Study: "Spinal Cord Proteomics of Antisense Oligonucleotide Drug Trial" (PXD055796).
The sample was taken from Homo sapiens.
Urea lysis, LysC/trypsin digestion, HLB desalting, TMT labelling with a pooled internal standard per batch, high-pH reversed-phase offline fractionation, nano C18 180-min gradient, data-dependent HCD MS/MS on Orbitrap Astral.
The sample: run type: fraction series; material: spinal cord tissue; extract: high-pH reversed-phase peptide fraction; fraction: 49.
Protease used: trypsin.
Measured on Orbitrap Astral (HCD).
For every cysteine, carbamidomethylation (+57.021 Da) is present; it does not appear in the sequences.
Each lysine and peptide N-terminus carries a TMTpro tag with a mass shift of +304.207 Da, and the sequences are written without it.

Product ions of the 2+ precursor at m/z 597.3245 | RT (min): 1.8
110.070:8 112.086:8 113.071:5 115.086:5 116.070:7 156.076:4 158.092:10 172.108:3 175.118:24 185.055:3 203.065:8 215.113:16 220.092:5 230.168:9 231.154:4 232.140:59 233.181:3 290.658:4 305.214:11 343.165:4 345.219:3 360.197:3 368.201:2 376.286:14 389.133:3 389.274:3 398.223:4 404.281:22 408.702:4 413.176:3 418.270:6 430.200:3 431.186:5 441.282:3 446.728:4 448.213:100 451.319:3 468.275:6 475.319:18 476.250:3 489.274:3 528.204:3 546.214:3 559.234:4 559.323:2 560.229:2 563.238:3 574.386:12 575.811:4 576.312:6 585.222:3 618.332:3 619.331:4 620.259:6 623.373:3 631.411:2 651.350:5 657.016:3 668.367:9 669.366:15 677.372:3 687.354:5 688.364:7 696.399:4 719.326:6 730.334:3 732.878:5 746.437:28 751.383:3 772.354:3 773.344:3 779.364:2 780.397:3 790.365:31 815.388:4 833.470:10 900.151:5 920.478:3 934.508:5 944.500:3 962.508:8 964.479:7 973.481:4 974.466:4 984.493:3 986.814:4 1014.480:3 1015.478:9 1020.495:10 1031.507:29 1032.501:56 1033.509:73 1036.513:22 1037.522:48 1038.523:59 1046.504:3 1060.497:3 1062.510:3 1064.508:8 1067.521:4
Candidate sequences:
1. VAVGDSEGR - 0.99
Modifications: only the fixed ones | Elemental formula: C43[13C]7H85N13[15N]2O18 | Calculated monoisotopic mass: 1192.6373 Da | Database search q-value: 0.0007 | Precursor neutral mass: 1192.634 Da | Residues the ladder does not order: none
Identified fragments: y1 175.118 | y2 232.140 | y4 448.213 | y5 563.238 | y6 620.259 | y7 719.326 | y8 790.365 | b1 404.281 | b2 475.319 | b3 574.386 | b4 631.411 | b5 746.437 | b6 833.470 | b7 962.508 | y1-17 158.092 | y2-17 215.113 | y4-18 430.200 | y4-17 431.186 | y5-17 546.214 | y8-18 772.354 | y8-17 773.344 | b7-18 944.500 | a1 376.286 | a7 934.508 | immonium R-17 112.086 | cleaved tag 305.214